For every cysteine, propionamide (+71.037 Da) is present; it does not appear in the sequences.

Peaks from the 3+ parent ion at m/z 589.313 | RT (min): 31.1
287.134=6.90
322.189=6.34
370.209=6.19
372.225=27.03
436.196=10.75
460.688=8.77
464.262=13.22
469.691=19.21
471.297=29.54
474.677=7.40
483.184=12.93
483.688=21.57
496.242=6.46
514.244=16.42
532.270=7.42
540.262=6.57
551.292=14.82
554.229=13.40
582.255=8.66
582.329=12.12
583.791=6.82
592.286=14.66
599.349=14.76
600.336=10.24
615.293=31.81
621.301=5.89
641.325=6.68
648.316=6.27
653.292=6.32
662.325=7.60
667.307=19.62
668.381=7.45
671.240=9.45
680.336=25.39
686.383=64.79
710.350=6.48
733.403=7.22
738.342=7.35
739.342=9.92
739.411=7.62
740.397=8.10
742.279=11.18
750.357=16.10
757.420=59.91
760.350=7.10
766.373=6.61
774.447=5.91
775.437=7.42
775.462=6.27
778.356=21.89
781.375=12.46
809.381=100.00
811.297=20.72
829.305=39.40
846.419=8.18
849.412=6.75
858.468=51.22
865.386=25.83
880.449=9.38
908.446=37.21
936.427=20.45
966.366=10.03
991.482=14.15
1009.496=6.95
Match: AALAHSEEVTASQVAAT[-18.0106]K
Confidence: probable
Chemical formula: C75H124N22O27; Matched intensity: 53%; Backbone bonds with an ion: 10 of 17; Protein: Plectin (PLEC, Q15149); Protein positions: 2744-2761; Precursor neutral mass: 1764.917 Da; Order taken from the database: A1-H5, A15-K18
Marked peaks: 287.134 (int. ASQ), 322.189 (int. LAH), 370.209 (y8-H2O(2+)), 372.225 (y4), 464.262 (b5), 471.297 (y5), 483.184 (int. HSEE), 496.242 (b10-H2O(2+)), 551.292 (b6), 582.329 (y6-NH3), 599.349 (y6), 648.316 (b13(2+)), 662.325 (b7-H2O), 680.336 (b7), 686.383 (y7), 739.411 (y8-H2O), 740.397 (y8-NH3), 757.420 (y8), 809.381 (b8), 858.468 (y9), 880.449 (a9), 908.446 (b9), 991.482 (b10-H2O), 1009.496 (b10)

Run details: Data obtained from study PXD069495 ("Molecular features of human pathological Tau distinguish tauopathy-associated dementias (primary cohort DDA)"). The sample comes from Homo sapiens. Experimental condition: material: cerebral cortex; clinical group: chronic traumatic encephalopathy; extract: sarkosyl-insoluble fraction. The proteins were cleaved with trypsin. The experiment used timsTOF Pro as its mass spectrometer.